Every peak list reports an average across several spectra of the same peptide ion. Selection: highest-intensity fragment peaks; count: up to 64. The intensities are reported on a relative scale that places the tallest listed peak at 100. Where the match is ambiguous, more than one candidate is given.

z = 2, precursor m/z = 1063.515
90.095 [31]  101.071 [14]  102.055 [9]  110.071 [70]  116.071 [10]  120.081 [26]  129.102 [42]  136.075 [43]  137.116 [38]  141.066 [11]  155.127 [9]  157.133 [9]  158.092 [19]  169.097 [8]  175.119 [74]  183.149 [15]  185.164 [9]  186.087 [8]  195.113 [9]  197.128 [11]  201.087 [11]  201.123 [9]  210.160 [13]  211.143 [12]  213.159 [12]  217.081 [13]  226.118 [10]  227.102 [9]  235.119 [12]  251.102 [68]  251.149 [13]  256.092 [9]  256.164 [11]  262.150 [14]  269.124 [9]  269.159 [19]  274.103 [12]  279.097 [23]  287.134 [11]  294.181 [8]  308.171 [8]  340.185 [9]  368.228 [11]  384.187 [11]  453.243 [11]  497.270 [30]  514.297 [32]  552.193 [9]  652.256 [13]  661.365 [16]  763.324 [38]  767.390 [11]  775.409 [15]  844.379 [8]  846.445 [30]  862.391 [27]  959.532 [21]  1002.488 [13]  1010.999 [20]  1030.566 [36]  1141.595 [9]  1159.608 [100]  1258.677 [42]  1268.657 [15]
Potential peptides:
1. DYTDGM[Carbamidomethyl]KVEALANFPIER	0.45
2. DYTDGMK[Carbamidomethyl]VEALANFPIER	0.40
3. DYTD[Carbamidomethyl]GMKVEALANFPIER	0.10
The peaks do not settle the modification site.
Protein's organism: Escherichia coli
Marked peaks, taking the likeliest candidate: y1 at 175.119, y4 at 514.297, y5 at 661.365, y6 at 775.409, y7 at 846.445, y8 at 959.532, y9 at 1030.566, y10 at 1159.608, y11 at 1258.677, b2 at 279.097, b5 at 552.193, y1-NH3 at 158.092, y2-NH3 at 287.134, y4-NH3 at 497.270, y10-H2O at 1141.595, a2 at 251.102, int PI-CO at 183.149, int AN at 186.087, int EA at 201.087, int PI at 211.143, int TD at 217.081, int TDG-H2O at 256.092, int ALA at 256.164, int TDG at 274.103, int PIE at 340.185, imm E at 102.055, imm F at 120.081, imm Y at 136.075

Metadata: This sample is of Escherichia coli origin. Frag. method: HCD.